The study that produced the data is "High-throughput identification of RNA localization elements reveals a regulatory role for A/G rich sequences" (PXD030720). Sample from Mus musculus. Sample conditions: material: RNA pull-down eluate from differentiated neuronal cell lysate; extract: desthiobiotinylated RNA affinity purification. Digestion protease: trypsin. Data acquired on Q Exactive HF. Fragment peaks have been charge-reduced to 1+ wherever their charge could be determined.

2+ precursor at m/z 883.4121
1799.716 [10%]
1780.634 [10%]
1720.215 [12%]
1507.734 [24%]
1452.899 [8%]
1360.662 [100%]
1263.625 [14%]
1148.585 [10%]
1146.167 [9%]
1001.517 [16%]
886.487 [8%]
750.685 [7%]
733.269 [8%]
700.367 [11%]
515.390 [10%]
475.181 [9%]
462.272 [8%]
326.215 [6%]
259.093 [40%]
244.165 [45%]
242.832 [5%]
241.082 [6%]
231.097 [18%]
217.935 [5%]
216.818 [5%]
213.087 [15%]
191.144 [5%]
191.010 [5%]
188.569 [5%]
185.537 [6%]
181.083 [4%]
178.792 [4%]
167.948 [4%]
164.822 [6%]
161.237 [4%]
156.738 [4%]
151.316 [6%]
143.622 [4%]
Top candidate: EEFPDFDEETGILPK (prob. 0.99)
PTMs: none | Chemical formula: C80H116N16O29 | Precursor error: +0.1 ppm | Explained intensity: 63% | Cleavages seen: 6 of 14 | Protein: ATP-dependent RNA helicase DHX8 (Dhx8, A2A4P0) | Taxon: Mus musculus | Measured neutral mass: 1764.810 Da | Residues whose order the peaks leave open: P4-D5, E8-L13, P14-K15
Annotation:
  213.087 internal PD
  231.097 a2
  241.082 b2-H2O
  244.165 y2
  259.093 b2
  475.181 internal PDFD
  733.269 internal PDFDEE
  886.487 y8
  1001.517 y9
  1148.585 y10
  1360.662 y12
  1507.734 y13